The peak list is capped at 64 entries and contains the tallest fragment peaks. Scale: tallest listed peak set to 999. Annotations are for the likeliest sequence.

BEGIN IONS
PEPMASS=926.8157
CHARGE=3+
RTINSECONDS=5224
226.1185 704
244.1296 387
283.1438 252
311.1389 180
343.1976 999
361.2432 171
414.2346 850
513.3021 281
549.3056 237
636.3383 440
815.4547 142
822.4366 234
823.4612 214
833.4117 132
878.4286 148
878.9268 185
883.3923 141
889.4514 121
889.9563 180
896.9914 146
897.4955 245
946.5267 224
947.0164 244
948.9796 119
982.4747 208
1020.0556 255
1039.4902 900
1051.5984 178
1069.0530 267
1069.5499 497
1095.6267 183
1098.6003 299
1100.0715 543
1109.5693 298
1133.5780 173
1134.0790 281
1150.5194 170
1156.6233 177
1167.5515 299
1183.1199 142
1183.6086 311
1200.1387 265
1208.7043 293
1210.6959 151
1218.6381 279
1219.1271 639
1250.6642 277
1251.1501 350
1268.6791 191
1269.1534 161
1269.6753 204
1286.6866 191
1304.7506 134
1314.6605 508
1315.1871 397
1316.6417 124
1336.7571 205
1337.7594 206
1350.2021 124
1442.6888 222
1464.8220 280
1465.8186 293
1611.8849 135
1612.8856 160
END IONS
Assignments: 361.2432 is y3; 549.3056 is y5; 636.3383 is y6; 822.4366 is y8; 982.4747 is y9; 1039.4902 is y10; 1167.5515 is y11; 1442.6888 is y14; 1069.0530 is y20^2; 1133.5780 is y21^2; 1183.1199 is y22^2; 1218.6381 is y23^2; 244.1296 is b2; 343.1976 is b3; 414.2346 is b4; 513.3021 is b5; 1095.6267 is b10; 1208.7043 is b11; 1336.7571 is b12; 1464.8220 is b14; 1611.8849 is b15; 1316.6417 is b25^2; 1150.5194 is y11-NH3; 833.4117 is y16-H2O^2; 889.9563 is y17-H2O^2; 226.1185 is b2-H2O; 1069.5499 is y20^2 M+1; 1134.0790 is y21^2 M+1; 1337.7594 is b12 M+1; 1465.8186 is b14 M+1; 1612.8856 is b15 M+1
Best candidate: [Carbamyl]-SIVAVEPRSLIQGAFQGC[Carbamidomethyl]SVSGMTLK 99%
Monoisotopic mass: 2777.4204 Da; Matched intensity: 55%

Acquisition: The analysed material came from Homo sapiens. Sample conditions: strain: U2OS; treatment: hydroxyurea; time: 24 h; extract: His10-SUMO-2 conjugate purification (denaturing). Proteins were cut into peptides with trypsin. These are HCD spectra.